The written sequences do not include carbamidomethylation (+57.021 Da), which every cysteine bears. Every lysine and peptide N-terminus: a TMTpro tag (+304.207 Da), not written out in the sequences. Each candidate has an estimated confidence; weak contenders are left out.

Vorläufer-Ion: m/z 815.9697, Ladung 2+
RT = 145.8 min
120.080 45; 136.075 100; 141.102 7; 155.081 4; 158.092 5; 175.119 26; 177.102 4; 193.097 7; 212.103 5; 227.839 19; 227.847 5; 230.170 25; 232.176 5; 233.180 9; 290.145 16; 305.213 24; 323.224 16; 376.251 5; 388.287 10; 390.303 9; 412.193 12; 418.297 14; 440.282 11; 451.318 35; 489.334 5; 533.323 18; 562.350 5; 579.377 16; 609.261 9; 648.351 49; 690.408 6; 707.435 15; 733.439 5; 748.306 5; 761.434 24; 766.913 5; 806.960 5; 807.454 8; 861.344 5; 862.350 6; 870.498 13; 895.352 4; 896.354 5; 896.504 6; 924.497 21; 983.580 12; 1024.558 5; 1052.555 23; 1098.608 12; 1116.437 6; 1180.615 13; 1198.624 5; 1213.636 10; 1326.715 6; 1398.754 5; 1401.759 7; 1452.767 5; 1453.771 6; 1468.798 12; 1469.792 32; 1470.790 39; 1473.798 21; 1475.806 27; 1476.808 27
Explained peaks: imm(Y) = 136.075; cleaved tag = 305.213; a1+ = 390.303; b1+ = 418.297; y1+ = 451.318; b2+ = 533.323; y2-NH3+ = 562.350; y2+ = 579.377; b3+ = 648.351; y3-NH3+ = 690.408; y3+ = 707.435; a4+ = 733.439; b4+ = 761.434; prec-H2O++ = 806.960; prec-NH3++ = 807.454; y4+ = 870.498; a5+ = 896.504; b5+ = 924.497; y5+ = 983.580; a6+ = 1024.558; b6+ = 1052.555; y6+ = 1098.608; b7+ = 1180.615; y7+ = 1213.636
Top candidate: LDDLYQQK [0.99]
Calculated mass: 1629.9223 Da
Matched intensity: 48%
Bonds covered: 7 of 7
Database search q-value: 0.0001
Protein match: Kinetochore protein NDC80 homolog (NDC80, O14777)
Location: 510-517

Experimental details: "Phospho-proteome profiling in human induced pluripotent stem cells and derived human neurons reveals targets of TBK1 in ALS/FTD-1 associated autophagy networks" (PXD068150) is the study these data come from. The sample was prepared from Homo sapiens. Digested with trypsin. Fragmentation = HCD.